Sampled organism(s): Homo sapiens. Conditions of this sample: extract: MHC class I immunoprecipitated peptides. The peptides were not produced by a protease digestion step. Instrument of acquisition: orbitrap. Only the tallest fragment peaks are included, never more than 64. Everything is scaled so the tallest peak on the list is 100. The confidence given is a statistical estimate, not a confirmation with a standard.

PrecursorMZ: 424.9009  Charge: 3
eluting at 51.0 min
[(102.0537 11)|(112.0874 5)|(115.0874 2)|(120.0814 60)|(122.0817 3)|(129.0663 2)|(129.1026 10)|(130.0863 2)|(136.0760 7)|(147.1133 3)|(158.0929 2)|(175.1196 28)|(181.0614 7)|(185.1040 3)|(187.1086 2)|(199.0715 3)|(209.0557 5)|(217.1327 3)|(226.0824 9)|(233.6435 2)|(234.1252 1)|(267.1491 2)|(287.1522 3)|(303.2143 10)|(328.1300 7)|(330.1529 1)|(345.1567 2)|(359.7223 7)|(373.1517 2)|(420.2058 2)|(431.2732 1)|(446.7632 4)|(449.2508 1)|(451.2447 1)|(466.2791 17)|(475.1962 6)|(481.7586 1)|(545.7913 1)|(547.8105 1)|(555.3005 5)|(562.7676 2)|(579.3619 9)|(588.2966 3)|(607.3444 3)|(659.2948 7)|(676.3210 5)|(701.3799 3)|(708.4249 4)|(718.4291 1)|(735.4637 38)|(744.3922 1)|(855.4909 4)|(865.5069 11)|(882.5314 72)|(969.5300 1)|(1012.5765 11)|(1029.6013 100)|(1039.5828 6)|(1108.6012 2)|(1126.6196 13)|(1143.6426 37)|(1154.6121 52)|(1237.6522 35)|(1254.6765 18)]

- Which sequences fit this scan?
  ENFFRIYKR
ID confidence: 0.99

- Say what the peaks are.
  1029.6013 -> y7; 882.5314 -> y6; 120.0814 -> imm. F; 735.4637 -> y5; 1143.6426 -> y8; 175.1196 -> y1; 466.2791 -> y3; 1126.6196 -> y8-NH3; 102.0537 -> a1; 865.5069 -> y6-NH3; 1012.5765 -> y7-NH3; 303.2143 -> y2; 226.0824 -> b2-H2O; 579.3619 -> y4; 136.0760 -> imm. Y; 359.7223 -> y5-NH3(2+); 112.0874 -> imm. R-NH3; 676.3210 -> b5-H2O; 373.1517 -> b3-H2O; 233.6435 -> y3(2+); 158.0929 -> y1-NH3; 451.2447 -> FFR internal; 449.2508 -> y3-NH3

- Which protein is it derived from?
  Trafficking protein particle complex subunit 9 (TRAPPC9, Q96Q05), residues 29 to 37.

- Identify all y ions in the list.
  y1, y2, y3, y4, y5, y6, y7 and y8.

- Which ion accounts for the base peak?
  That's y7 at m/z 1029.6013, in other words the last 7 residues (FFRIYKR), charge 1+.

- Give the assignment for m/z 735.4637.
  Ion y5 is the peak at m/z 735.4637: the last 5 residues (RIYKR), charge 1+.